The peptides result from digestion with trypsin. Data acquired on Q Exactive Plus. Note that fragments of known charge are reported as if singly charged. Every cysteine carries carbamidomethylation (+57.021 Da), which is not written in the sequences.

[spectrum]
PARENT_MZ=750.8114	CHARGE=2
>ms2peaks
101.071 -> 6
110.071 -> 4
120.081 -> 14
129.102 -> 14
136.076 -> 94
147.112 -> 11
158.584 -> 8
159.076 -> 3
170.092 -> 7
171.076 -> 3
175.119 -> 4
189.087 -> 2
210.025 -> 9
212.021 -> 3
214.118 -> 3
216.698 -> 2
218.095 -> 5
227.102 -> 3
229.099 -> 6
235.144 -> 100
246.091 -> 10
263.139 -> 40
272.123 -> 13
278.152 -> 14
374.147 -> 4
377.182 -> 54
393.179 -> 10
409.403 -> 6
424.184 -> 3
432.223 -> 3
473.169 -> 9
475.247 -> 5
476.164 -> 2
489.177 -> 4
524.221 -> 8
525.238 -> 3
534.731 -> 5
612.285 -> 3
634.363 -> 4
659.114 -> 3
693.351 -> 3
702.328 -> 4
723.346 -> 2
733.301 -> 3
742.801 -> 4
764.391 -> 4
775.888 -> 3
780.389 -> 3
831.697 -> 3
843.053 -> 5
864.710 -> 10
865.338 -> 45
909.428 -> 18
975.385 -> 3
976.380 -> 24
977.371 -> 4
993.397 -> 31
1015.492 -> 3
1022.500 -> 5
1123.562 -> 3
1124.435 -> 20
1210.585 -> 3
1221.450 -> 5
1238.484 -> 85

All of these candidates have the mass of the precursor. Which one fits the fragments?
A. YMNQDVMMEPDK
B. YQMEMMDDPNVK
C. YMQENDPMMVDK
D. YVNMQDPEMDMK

The peptide is YVNMQDPEMDMK (D). Matched b and y ions per candidate: 1 for A, 1 for B, 1 for C and 10 for D.

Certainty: firm
Fragment annotation:
101.071,imm. Q
129.102,y1-H2O
136.076,imm. Y
147.112,y1
214.118,internal VN
218.095,internal NM-CO
227.102,internal PE
235.144,a2
246.091,internal NM
263.139,b2
278.152,y2
374.147,internal NMQ
377.182,b3
393.179,y3
473.169,internal DPEM
489.177,internal NMQD
524.221,y4
733.301,b6-H2O
865.338,y7
975.385,y8-H2O
976.380,y8-NH3
993.397,y8
1124.435,y9
1221.450,y10-NH3
1238.484,y10